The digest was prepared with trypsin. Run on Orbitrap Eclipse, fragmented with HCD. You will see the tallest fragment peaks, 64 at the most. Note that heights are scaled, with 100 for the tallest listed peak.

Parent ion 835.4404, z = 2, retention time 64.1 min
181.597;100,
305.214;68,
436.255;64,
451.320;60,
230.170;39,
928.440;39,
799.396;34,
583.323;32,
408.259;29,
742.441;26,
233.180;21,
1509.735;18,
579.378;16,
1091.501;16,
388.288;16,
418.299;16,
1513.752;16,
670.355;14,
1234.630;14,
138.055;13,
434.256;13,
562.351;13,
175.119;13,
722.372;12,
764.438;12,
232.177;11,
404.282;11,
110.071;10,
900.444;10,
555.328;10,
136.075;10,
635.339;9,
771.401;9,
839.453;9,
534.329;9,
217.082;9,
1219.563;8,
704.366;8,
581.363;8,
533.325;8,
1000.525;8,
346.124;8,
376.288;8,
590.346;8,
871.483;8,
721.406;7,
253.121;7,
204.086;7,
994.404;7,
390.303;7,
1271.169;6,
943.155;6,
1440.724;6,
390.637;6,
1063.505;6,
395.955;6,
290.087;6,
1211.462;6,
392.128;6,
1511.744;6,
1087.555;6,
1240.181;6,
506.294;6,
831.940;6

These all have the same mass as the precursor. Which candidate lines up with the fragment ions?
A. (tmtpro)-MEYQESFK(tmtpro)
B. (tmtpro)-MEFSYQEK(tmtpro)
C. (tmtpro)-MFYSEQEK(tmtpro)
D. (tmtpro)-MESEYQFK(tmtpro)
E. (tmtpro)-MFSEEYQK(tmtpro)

Option E. Number of matched b and y ions: 4 for A, 6 for B, 6 for C, 4 for D and 14 for E.

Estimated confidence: secure
Assigned peaks: 305.214 tag ion | 436.255 b_1 | 451.320 y_1 | 928.440 b_5 | 799.396 b_4 | 583.323 b_2 | 408.259 a_1 | 742.441 y_3 | 579.378 y_2 | 1091.501 b_6 | 670.355 b_3 | 1234.630 y_7 | 562.351 y_2-NH3 | 900.444 a_5 | 555.328 a_2 | 136.075 immonium Y | 771.401 a_4 | 217.082 internal SE | 1219.563 b_7 | 1000.525 y_5 | 346.124 internal SEE | 871.483 y_4 | 1063.505 a_6 | 1087.555 y_6